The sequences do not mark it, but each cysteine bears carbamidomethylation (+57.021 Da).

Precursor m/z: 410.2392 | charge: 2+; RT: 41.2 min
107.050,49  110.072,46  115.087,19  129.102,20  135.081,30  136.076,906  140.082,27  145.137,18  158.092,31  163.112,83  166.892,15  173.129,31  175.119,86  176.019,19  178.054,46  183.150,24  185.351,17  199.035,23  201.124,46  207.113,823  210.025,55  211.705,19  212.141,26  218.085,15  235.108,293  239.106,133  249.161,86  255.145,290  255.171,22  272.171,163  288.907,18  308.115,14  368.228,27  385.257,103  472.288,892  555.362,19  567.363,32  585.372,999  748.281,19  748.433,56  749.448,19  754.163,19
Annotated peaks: 136.076 -> imm Y, 158.092 -> y1-NH3, 173.129 -> IS-CO internal, 175.119 -> y1, 201.124 -> IS internal, 207.113 -> a2, 235.108 -> b2, 255.145 -> y2-NH3, 272.171 -> y2, 368.228 -> y3-NH3, 385.257 -> y3, 472.288 -> y4, 567.363 -> y5-H2O, 585.372 -> y5, 748.433 -> y6
Sequence: AYISLPR [99%]
Molecular formula: C38H62N10O10
Calculated monoisotopic mass: 818.4650 Da
Precursor error: -1.5 ppm
Explained intensity: 84%
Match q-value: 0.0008
Order not fixed by the main ion series: none

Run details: Cleaved with trypsin. Spectra were acquired by HCD fragmentation; the instrument was Q Exactive.